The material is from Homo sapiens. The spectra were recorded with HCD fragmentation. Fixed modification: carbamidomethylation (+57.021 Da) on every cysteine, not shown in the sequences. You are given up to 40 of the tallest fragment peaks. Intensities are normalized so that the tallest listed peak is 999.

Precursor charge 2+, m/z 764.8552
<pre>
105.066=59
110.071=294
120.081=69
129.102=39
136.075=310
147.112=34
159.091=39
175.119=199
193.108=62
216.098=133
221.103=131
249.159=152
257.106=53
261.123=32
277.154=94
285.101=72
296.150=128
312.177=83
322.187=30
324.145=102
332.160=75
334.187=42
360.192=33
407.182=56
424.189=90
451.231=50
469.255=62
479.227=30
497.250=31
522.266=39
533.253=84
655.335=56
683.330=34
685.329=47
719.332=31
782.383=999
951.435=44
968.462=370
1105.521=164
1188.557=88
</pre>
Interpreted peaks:
ion	m/z
y1	175.12
y3	451.23
y4	522.27
y5	685.33
y6	782.38
y7	968.46
y8	1105.52
y10++	683.33
b2	277.15
b3	424.19
y7-NH3	951.44
y9-CH4SO	1188.56
b3-CH4SO	360.19
b4-CH4SO	497.25
a2	249.16
int M[Oxidation]H-CO	257.11
int PY	261.12
int M[Oxidation]H	285.10
int HW-CO	296.15
int HW	324.15
int PYA	332.16
int PYAF	479.23
imm H	110.07
imm F	120.08
imm Y	136.08
imm W	159.09
Call: YLM[Oxidation]HWPYAFER
Posterior probability: 99%
Modified residues: oxidation on M3
Molecular formula: C74H97N17O17S
Calculated monoisotopic mass: 1527.6969 Da
Species: Homo sapiens
Observed mass: 1527.696 Da